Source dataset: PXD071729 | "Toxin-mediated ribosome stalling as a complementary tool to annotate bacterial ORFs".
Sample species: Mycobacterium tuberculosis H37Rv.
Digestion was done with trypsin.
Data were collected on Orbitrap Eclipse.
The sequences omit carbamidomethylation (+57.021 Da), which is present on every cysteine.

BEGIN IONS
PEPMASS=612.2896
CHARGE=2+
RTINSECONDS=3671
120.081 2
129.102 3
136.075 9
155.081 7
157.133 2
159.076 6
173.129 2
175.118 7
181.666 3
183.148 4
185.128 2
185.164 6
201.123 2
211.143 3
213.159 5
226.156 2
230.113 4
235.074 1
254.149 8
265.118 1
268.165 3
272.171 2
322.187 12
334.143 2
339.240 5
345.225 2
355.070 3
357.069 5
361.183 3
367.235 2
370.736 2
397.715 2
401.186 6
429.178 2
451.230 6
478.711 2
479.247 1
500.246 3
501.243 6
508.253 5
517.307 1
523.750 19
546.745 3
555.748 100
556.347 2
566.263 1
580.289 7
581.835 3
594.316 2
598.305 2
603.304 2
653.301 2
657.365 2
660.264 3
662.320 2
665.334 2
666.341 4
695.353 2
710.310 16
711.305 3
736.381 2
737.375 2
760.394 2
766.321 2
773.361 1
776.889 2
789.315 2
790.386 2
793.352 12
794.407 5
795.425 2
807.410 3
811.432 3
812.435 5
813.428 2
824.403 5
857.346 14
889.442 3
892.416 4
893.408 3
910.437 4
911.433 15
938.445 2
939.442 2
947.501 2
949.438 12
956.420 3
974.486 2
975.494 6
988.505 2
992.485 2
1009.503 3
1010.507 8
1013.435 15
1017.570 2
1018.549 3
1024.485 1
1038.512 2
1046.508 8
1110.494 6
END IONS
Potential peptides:
  IPGVM[+15.9949]GSDEFR (prob. 0.99)
PTMs: oxidation on M5
Matched intensity: 57%
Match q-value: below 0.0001
Precursor neutral mass: 1222.565 Da
Order not fixed by the main ion series: none
What each peak is:
- immonium F, 120.081
- PG internal, 155.081
- y(1), 175.118
- a(2), 183.148
- b(2), 211.143
- PGV internal, 254.149
- b(3), 268.165
- y(2), 322.187
- a(4), 339.240
- b(4), 367.235
- PGVM[+15.9949] internal, 401.186
- y(7)++, 429.178
- y(3), 451.230
- y(8)++, 478.711
- y(10)-CH4SO++, 523.750
- y(10)-H2O++, 546.745
- y(10)++, 555.748
- y(4), 566.263
- p-CH4SO++, 580.289
- y(5), 653.301
- y(6), 710.310
- b(8), 773.361
- y(7)-CH4SO, 793.352
- y(7), 857.346
- y(8)-CH4SO, 892.416
- y(9)-CH4SO, 949.438
- y(8), 956.420
- y(9), 1013.435
- y(10), 1110.494